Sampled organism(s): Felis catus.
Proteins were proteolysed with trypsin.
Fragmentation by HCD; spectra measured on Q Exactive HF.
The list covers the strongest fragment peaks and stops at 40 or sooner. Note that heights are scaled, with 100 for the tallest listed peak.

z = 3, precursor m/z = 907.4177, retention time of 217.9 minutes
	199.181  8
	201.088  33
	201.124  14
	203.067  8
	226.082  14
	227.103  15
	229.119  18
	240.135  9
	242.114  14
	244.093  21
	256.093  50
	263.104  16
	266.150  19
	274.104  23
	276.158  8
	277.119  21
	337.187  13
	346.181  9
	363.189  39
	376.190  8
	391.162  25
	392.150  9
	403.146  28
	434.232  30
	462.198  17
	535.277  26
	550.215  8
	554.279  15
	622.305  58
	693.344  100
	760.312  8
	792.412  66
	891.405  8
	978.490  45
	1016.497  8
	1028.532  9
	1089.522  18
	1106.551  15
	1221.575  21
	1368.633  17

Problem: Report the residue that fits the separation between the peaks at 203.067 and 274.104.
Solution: A gap of 71.037 fits alanine (A), residue mass 71.037.

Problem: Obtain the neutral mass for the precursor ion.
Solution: 2719.231 Da, obtained as 3 × (m/z − 1.00728).

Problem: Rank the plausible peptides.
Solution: DSAEFDLLFENAFDQWVASTASEK
Estimated confidence: confident
Next best: none

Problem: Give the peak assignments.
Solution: 693.344: y7, 792.412: y8, 622.305: y6, 256.093: b3-18, 978.490: y9, 363.189: y3, 201.088: internal-AE, 403.146: b4, 535.277: y5, 391.162: internal-FEN, 274.104: b3, 277.119: internal-EF, 1221.575: y11, 244.093: internal-EN, 1089.522: y10-17, 229.119: internal-DL, 1368.633: y12, 462.198: internal-FENA, 263.104: internal-FD, 1106.551: y10, 226.082: internal-EN-18, 201.124: internal-DL-28, 760.312: b7-18, 203.067: b2, 550.215: b5, 376.190: internal-FDL, 891.405: b8, 276.158: y2

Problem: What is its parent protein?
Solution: Syntaxin binding protein 6 (STXBP6, A0ABI7YBP0), residues 152 to 175.

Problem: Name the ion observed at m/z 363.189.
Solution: For m/z 363.189, the assignment is y3: the last 3 residues (SEK), charge 1+.